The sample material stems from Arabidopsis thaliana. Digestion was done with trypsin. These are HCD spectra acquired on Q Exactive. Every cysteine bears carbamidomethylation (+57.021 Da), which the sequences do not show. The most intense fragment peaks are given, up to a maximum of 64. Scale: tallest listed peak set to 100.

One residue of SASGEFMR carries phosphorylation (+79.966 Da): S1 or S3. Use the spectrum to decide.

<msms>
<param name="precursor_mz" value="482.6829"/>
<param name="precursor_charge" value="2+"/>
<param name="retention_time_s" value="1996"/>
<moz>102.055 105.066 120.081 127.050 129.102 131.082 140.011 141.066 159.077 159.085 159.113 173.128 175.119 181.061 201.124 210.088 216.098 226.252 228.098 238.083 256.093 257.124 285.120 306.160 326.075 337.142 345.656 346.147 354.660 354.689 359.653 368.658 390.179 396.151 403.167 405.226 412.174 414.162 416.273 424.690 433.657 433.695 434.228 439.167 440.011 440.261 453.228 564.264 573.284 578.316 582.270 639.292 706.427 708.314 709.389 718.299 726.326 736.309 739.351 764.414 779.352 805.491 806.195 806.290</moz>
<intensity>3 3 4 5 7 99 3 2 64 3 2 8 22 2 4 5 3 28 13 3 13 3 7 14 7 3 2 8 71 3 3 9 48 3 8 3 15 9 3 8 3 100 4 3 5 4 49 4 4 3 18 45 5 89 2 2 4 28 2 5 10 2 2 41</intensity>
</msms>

S3 is the site: SAS(ph)GEFMR. Compatible with b2+ at 159.077, y7++ at 439.167 and y6+ at 806.290: S3. Not compatible: S1.

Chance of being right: 99%
Peak labels: [(102.055, "E immonium"), (120.081, "F immonium"), (131.082, "a2+"), (141.066, "b2-H2O+"), (159.077, "b2+"), (175.119, "y1+"), (228.098, "b3-H3PO4+"), (285.120, "b4-H3PO4+"), (306.160, "y2+"), (326.075, "b3+"), (354.660, "y6-H3PO4++"), (390.179, "y7-H3PO4++"), (414.162, "b5-H3PO4+"), (433.695, "precursor-H3PO4++"), (439.167, "y7++"), (453.228, "y3+"), (564.264, "y4-H2O+"), (582.270, "y4+"), (639.292, "y5+"), (708.314, "y6-H3PO4+"), (779.352, "y7-H3PO4+"), (806.290, "y6+")]